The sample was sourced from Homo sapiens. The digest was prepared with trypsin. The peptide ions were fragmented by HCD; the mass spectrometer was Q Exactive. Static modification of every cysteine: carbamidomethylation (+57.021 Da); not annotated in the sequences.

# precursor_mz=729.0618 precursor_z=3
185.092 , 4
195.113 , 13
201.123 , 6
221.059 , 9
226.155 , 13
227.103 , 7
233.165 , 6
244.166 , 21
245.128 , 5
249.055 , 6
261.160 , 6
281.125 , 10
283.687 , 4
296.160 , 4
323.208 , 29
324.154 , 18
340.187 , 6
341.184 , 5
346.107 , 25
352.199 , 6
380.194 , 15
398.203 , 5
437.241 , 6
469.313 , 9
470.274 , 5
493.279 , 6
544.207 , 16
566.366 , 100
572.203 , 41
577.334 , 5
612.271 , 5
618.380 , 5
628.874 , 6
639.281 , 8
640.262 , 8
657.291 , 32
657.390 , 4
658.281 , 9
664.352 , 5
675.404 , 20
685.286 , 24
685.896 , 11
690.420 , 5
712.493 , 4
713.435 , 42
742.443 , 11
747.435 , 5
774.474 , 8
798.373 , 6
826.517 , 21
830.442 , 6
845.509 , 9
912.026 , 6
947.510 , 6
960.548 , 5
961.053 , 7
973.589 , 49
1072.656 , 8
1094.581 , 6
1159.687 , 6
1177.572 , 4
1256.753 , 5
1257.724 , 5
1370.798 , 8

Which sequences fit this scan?
CPAPEFLGGPSVFLFPPKPK
Probability: 0.90

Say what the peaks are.
566.366 y5, 973.589 y8, 713.435 y6, 323.208 int. PPK, 826.517 y7, 244.166 y2, 226.155 y2-H2O, 742.443 y14^2, 685.896 y13^2, 469.313 y4, 1072.656 y9, 628.874 y11^2, 1159.687 y10, 470.274 int. FPPK, 341.184 int. GPSV, 283.687 y5^2, 657.390 y12^2

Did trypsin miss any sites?
No, none.

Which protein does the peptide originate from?
Immunoglobulin heavy constant gamma 4 (IGHG4, P01861), residues 109 to 128.

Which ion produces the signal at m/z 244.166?
The ion y2 accounts for m/z 244.166: the last 2 residues (PK), charge 1+.